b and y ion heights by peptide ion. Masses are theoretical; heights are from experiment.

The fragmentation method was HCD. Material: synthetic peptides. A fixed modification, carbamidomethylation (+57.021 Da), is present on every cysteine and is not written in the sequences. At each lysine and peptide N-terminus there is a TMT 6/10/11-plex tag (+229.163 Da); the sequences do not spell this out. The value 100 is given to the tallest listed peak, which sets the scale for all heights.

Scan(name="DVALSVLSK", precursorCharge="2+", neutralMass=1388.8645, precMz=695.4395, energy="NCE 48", ions=[(345.197, 100, "b1"), (515.303, 52, "b3"), (444.266, 46, "b2"), (463.308, 22, "y2"), (628.387, 21, "b4"), (715.419, 21, "b5"), (376.276, 17, "y1"), (576.392, 13, "y3"), (762.492, 6, "y5"), (675.460, 4, "y4"), (814.487, 4, "b6"), (875.576, 2, "y6"), (927.571, 2, "b7"), (946.613, 1, "y7")])

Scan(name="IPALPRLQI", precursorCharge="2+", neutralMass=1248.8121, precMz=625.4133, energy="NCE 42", ions=[(907.572, 100, "y8"), (343.254, 75, "b1"), (624.428, 28, "b4"), (511.344, 22, "b3"), (626.398, 17, "y5"), (439.295, 10, "b6²⁺"), (810.520, 7, "y7"), (739.482, 5, "y6"), (260.160, 3, "y2"), (373.245, 3, "y3"), (440.307, 2, "b2"), (454.290, 1, "y8²⁺"), (495.837, 1, "b7²⁺"), (529.346, 1, "y4"), (559.866, 1, "b8²⁺")])

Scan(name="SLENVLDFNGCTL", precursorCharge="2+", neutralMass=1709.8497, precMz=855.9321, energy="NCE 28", ions=[(885.524, 100, "b6"), (1000.551, 88, "b7"), (772.440, 74, "b5"), (1147.620, 49, "b8"), (1261.663, 33, "b9"), (233.150, 26, "y2"), (673.372, 24, "b4"), (1318.684, 23, "b10"), (1478.715, 13, "b11"), (559.329, 11, "b3"), (393.180, 10, "y3"), (564.245, 6, "y5"), (826.340, 6, "y7")])

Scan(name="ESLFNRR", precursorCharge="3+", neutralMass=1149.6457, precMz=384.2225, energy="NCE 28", ions=[(446.245, 100, "b2"), (559.329, 78, "b3"), (396.727, 62, "y6²⁺"), (175.119, 56, "y1"), (488.774, 39, "b6²⁺"), (359.213, 27, "b1"), (223.135, 16, "y3²⁺"), (445.263, 16, "y3"), (296.669, 15, "y4²⁺"), (331.220, 9, "y2"), (706.397, 9, "b4"), (353.211, 6, "y5²⁺"), (592.331, 5, "y4"), (820.440, 4, "b5"), (166.114, 3, "y2²⁺")])

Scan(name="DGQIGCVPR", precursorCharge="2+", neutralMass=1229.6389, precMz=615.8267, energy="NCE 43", ions=[(886.456, 100, "y8"), (345.197, 81, "b1"), (530.277, 61, "b3"), (272.172, 40, "y2"), (860.413, 37, "b6"), (700.383, 35, "b5"), (175.119, 25, "y1"), (643.361, 19, "b4"), (701.376, 17, "y6"), (531.271, 14, "y4"), (588.292, 14, "y5"), (371.240, 9, "y3"), (402.219, 9, "b2"), (959.482, 7, "b7"), (829.435, 3, "y7")])

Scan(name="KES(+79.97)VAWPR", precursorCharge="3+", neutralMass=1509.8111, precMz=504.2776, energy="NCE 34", ions=[(628.357, 100, "y5"), (175.119, 54, "y1"), (358.739, 33, "b2²⁺"), (272.172, 29, "y2"), (527.291, 23, "b5²⁺"), (529.288, 15, "y4"), (620.331, 15, "b6²⁺"), (294.218, 13, "b1²⁺"), (458.251, 10, "y3"), (442.238, 4, "b3²⁺"), (491.772, 3, "b4²⁺")])

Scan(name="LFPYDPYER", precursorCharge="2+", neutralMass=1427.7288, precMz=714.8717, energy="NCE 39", ions=[(564.278, 100, "y4"), (343.254, 29, "b1"), (865.466, 28, "b5"), (490.323, 26, "b2"), (175.119, 20, "y1"), (939.421, 6, "y7"), (750.439, 3, "b4"), (1086.489, 3, "y8"), (304.162, 2, "y2")])

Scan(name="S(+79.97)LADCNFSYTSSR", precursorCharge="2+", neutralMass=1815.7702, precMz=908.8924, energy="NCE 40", ions=[(175.119, 100, "y1"), (1121.468, 92, "y9"), (397.169, 41, "b1"), (349.183, 31, "y3"), (700.326, 27, "y6"), (450.231, 21, "y4"), (847.394, 21, "y7"), (613.294, 20, "y5"), (262.151, 19, "y2"), (1307.532, 19, "y11"), (696.317, 17, "b4"), (961.437, 17, "y8"), (424.201, 11, "y7²⁺"), (581.290, 11, "b3"), (510.253, 9, "b2"), (1420.616, 8, "y12")])

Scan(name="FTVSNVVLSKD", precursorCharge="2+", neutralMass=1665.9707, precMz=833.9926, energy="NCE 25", ions=[(767.474, 100, "b10²⁺"), (377.239, 29, "b1"), (577.355, 29, "b3"), (578.335, 29, "y3"), (691.419, 29, "y4"), (790.487, 29, "y5"), (877.498, 29, "b6"), (1090.631, 29, "y8"), (478.286, 14, "b2"), (976.567, 14, "b7"), (1290.747, 14, "y10")])

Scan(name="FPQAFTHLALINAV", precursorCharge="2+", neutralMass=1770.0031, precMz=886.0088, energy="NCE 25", ions=[(678.387, 100, "b10²⁺"), (621.845, 73, "b9²⁺"), (827.469, 71, "b13²⁺"), (734.929, 52, "b11²⁺"), (791.951, 49, "b12²⁺"), (586.327, 19, "b8²⁺"), (529.785, 9, "b7²⁺"), (377.239, 8, "b1"), (1171.646, 5, "b8"), (921.503, 4, "b6"), (1058.562, 4, "b7"), (1242.683, 4, "b9"), (303.166, 3, "y3"), (1394.779, 3, "y13"), (416.250, 2, "y4"), (529.334, 2, "y5"), (600.372, 2, "y6"), (820.456, 2, "b5"), (850.515, 2, "y8"), (1355.767, 2, "b10"), (673.387, 1, "b4"), (713.456, 1, "y7"), (1468.851, 1, "b11")])

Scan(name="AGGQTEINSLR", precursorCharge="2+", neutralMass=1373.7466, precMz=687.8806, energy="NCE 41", ions=[(773.399, 100, "b6"), (175.119, 92, "y1"), (543.309, 44, "b4"), (602.362, 36, "y5"), (644.357, 35, "b5"), (301.207, 29, "b1"), (1074.554, 24, "y10"), (886.483, 20, "b7"), (415.250, 17, "b3"), (1000.526, 16, "b8"), (288.203, 14, "y2"), (358.229, 14, "b2"), (375.235, 13, "y3"), (489.278, 12, "y4"), (731.405, 10, "y6"), (832.452, 8, "y7"), (1017.532, 6, "y9"), (1087.558, 6, "b9"), (960.511, 3, "y8")])

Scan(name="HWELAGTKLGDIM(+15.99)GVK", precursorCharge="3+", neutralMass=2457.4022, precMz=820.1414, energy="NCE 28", ions=[(833.969, 100, "b11²⁺"), (367.229, 61, "b1"), (376.276, 57, "y1"), (682.351, 26, "b3"), (691.403, 26, "b8²⁺"), (792.485, 22, "y5"), (1046.597, 22, "y15²⁺"), (532.366, 17, "y3"), (553.308, 17, "b2"), (747.945, 17, "b9²⁺"), (795.435, 17, "b4"), (866.472, 13, "b5"), (890.512, 13, "b12²⁺"), (679.401, 9, "y4"), (776.456, 9, "b10²⁺"), (796.976, 9, "y11²⁺"), (832.495, 9, "y12²⁺"), (889.036, 9, "y13²⁺"), (923.494, 9, "b6"), (953.558, 9, "y14²⁺"), (964.534, 9, "y7"), (475.344, 4, "y2"), (964.029, 4, "b13²⁺"), (1024.541, 4, "b7"), (1042.074, 4, "b15²⁺")])